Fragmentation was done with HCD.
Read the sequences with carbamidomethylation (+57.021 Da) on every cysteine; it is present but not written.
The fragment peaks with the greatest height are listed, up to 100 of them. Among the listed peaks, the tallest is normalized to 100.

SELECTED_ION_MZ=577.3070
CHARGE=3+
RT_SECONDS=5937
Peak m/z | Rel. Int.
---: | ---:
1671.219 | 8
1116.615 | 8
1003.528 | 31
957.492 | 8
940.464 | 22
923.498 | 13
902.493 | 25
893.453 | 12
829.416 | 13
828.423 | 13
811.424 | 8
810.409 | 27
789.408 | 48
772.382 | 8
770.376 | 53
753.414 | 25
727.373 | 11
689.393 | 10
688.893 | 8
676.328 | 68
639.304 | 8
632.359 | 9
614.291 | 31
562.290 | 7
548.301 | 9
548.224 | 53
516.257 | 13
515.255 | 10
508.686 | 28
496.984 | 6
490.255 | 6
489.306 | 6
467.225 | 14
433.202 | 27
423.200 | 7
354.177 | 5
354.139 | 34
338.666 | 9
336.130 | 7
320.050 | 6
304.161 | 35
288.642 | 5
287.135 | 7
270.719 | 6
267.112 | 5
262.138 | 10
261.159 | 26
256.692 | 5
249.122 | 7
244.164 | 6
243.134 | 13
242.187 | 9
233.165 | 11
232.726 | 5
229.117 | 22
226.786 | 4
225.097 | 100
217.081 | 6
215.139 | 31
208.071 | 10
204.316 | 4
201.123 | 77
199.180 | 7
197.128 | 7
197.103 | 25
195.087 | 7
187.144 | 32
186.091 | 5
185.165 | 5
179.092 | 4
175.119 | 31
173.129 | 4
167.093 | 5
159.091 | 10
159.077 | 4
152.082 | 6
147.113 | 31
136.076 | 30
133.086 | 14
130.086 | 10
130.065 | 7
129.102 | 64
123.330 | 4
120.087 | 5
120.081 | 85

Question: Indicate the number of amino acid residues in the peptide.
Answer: The peptide has 14 residues.

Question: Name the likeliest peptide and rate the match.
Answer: {"SHELFITLLKDEER": "very high"}

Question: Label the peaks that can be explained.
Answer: 120.081 imm. F, 175.119 y1, 187.144 internal IT-CO, 197.103 a2, 197.128 internal IT-H2O, 215.139 internal IT, 225.097 b2, 233.165 internal LF-CO, 242.187 internal LK, 243.134 internal EL, 261.159 internal LF, 287.135 y2-NH3, 304.161 y2, 336.130 b3-H2O, 338.666 y5++, 354.139 b3, 433.202 y3, 467.225 b4, 548.224 y4, 614.291 b5, 632.359 y10++, 676.328 y5, 688.893 y11++, 689.393 y11++ isotope, 727.373 b6, 753.414 y12++, 772.382 y6-NH3, 789.408 y6, 810.409 b7-H2O, 828.423 b7, 902.493 y7, 923.498 b8-H2O, 1003.528 y8, 1116.615 y9

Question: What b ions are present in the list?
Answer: b2, b3, b4, b5, b6 and b7.

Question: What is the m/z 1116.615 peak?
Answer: m/z: 1116.615 | Ion: y9 | Description: the last 9 residues (ITLLKDEER), charge 1+